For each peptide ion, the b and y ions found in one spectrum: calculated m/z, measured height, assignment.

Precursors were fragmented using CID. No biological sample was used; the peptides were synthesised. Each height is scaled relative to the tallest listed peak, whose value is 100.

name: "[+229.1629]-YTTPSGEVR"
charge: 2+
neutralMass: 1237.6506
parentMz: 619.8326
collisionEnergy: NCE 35
mzs: [965.48,274.19,846.43,595.33,644.34,393.23,1064.55,230.63,494.28,745.38,836.44,779.41,175.12,460.25,547.28]
intensities: [100,61,29,27,17,16,14,12,10,10,7,6,2,2,2]
label: ["b7","y2","y8","b3","y6","b1","b8","y4²⁺","b2","y7","b6","b5","y1","y4","y5"]

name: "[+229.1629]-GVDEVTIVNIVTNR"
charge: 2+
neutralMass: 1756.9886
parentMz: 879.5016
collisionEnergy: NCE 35
mzs: [501.29,1257.72,1029.61,630.33,729.40,815.47,1128.67,943.53,1042.60,1372.74,830.45,1156.64,716.40,1269.73,928.56,386.26,602.36,1368.79,1583.88,287.19,489.28,1471.81,390.21,629.36,686.88,515.31,1469.84]
intensities: [100,95,44,42,41,36,30,26,25,24,22,21,17,17,15,13,13,9,9,8,8,7,4,3,3,2,1]
label: ["b3","y11","y9","b4","b5","y7","y10","b7","b8","y12","b6","b9","y6","b10","y8","b2","y5","b11","b13","b1","y4","y13","y3","y11²⁺","y12²⁺","y9²⁺","b12"]

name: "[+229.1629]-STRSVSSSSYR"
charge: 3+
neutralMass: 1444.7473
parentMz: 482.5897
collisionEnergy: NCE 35
mzs: [554.79,636.33,686.31,467.76,599.28,287.68,175.12,512.25,418.25,425.21,436.71,317.20,424.25,785.38,872.41,380.73,511.28,565.28,331.20,338.18,514.76,1108.58,393.19,760.45,300.14,343.66,574.35,661.38,256.63,213.11]
intensities: [100,93,66,60,46,43,39,32,22,22,22,17,17,15,15,13,13,13,12,11,7,7,6,6,4,4,4,4,2,1]
label: ["b9²⁺","b10²⁺","y6","b7²⁺","y5","b3²⁺","y1","y4","b2","y3","y8²⁺","b1","b6²⁺","y7","y8","b5²⁺","b8²⁺","y10²⁺","b4²⁺","y2","y9²⁺","b9","y7²⁺","b5","y5²⁺","y6²⁺","b3","b4","y4²⁺","y3²⁺"]

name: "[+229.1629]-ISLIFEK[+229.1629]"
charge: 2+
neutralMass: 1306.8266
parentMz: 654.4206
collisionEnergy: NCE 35
mzs: [965.59,376.28,543.37,932.57,765.47,343.25,505.32,430.29,878.55,803.52,439.78,656.45,483.30,383.24]
intensities: [100,83,78,46,45,41,35,32,25,23,8,6,3,2]
label: ["y6","y1","b3","b6","y4","b1","y2","b2","y5","b5","y5²⁺","b4","y6²⁺","y4²⁺"]